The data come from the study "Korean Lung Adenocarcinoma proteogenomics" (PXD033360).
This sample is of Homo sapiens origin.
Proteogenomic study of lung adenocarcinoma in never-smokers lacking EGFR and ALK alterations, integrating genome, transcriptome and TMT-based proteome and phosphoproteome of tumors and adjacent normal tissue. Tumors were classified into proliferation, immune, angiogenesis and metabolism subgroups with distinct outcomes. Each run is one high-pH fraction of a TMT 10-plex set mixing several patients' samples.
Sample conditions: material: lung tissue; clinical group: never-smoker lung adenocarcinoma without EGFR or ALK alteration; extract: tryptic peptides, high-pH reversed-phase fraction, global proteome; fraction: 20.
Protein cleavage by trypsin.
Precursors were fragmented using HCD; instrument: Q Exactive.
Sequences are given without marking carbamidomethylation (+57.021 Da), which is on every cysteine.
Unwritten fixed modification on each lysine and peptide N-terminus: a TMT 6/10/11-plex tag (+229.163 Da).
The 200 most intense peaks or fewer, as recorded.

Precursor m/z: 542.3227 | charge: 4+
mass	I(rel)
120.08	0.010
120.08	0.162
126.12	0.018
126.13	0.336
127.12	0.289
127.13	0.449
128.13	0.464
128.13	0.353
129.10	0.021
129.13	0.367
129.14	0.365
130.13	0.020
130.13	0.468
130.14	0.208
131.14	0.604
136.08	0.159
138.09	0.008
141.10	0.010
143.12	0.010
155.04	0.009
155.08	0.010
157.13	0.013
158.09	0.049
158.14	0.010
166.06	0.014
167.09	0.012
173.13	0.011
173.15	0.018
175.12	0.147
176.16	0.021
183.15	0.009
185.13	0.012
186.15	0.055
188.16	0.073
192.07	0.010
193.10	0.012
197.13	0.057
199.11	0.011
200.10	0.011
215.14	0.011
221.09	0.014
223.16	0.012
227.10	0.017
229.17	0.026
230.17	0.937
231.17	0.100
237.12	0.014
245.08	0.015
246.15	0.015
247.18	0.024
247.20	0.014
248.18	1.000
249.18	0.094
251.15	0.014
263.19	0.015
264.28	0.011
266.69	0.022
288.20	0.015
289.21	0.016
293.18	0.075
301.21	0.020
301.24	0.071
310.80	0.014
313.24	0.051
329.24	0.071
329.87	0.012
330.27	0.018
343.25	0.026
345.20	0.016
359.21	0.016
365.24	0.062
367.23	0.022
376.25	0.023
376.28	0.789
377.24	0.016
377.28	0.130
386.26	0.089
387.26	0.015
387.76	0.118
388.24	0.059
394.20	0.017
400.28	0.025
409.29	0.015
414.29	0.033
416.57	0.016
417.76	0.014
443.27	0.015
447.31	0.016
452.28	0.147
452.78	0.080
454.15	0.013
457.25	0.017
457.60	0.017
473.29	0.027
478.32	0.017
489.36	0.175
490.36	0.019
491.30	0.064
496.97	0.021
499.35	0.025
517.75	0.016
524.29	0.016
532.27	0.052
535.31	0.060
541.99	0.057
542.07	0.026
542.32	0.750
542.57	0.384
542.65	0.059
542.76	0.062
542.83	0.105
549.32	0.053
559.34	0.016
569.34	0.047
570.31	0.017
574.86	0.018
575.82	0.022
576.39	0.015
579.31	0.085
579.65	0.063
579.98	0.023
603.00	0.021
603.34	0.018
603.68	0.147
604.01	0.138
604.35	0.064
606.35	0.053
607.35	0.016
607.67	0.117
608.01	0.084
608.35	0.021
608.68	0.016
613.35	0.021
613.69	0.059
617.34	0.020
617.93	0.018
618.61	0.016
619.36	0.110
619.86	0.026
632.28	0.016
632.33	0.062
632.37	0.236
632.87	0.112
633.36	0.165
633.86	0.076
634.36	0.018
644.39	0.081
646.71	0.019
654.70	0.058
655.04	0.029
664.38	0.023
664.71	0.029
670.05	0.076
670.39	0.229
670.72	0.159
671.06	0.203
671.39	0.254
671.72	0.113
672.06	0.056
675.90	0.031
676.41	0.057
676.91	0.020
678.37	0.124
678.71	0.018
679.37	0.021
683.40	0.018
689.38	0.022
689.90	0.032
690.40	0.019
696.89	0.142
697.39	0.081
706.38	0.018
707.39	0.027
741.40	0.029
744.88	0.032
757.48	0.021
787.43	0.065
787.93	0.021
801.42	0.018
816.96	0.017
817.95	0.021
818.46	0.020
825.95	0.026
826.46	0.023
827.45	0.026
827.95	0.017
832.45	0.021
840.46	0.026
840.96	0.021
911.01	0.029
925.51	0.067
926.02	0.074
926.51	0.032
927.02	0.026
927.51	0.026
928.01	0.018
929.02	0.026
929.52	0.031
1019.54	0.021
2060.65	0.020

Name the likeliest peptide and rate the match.
VGYELKDEIERK (confidence 99%)

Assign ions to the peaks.
230.17 = tag ion, 376.28 = y1, 542.32 = parent++++, 131.14 = tag reporter, 130.13 = tag reporter, 128.13 = tag reporter, 127.13 = tag reporter, 542.57 = parent++++ isotope, 129.13 = tag reporter, 129.14 = tag reporter, 128.13 = tag reporter, 126.13 = tag reporter, 127.12 = tag reporter, 632.37 = b7++, 130.14 = tag reporter, 136.08 = imm Y, 452.28 = y5++, 696.89 = b8++, 377.28 = y1 isotope, 678.37 = b4, 387.76 = y4++, 632.87 = b7++ isotope, 542.83 = parent++++ 2nd isotope, 231.17 = tag ion isotope, 386.26 = b2, 644.39 = y3-NH3, 697.39 = b8++ isotope, 452.78 = y5++ isotope, 329.24 = b1, 301.24 = a1, 549.32 = b3, 911.01 = y11-NH3++, 266.69 = y2++, 613.35 = y11+++, 817.95 = b10++, 757.48 = y4-NH3, 679.37 = b4 isotope, 496.97 = y8+++, 130.13 = tag reporter, 818.46 = b10++ isotope, 574.86 = b6++, 126.12 = tag reporter, 443.27 = y5-H2O++